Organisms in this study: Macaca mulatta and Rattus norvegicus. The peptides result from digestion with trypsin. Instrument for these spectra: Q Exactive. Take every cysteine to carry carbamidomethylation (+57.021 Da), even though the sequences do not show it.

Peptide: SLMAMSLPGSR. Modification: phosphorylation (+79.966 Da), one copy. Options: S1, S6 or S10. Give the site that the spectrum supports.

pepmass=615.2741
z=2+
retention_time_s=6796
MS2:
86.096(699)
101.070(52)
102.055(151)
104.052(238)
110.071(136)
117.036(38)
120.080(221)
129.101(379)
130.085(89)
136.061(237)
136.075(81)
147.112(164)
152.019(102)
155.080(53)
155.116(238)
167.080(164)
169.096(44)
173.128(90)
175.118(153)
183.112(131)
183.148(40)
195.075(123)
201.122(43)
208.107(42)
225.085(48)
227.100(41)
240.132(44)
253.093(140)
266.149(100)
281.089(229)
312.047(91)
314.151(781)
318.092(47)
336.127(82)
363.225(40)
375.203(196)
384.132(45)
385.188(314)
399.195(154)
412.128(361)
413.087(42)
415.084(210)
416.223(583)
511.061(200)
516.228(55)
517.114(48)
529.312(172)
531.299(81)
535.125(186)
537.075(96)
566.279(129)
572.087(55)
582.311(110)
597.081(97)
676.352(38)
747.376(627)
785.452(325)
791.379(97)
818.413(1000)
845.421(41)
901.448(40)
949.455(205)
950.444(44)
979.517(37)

It sits on S1: S[+79.9663]LMAMSLPGSR. Localization to S1 is in line with b3 at 412.128, y7 at 747.376 and y8 at 818.413; localization to S6 is not. Modification at S1 explains y4 at 416.223, y7 at 747.376 and y8 at 818.413; modification at S10 does not.

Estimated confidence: 0.99
Assignments:
175.12 → y1
416.22 → y4
529.31 → y5
747.38 → y7
818.41 → y8
949.46 → y9
281.09 → b2
412.13 → b3
399.20 → y4-NH3
183.11 → b2-H3PO4
314.15 → b3-H3PO4
385.19 → b4-H3PO4
516.23 → b5-H3PO4
253.09 → a2
384.13 → a3
566.28 → precursor-H3PO4++
155.08 → int(PG)
173.13 → int(SL-CO)
201.12 → int(SL)
86.10 → imm(L/I)
104.05 → imm(M)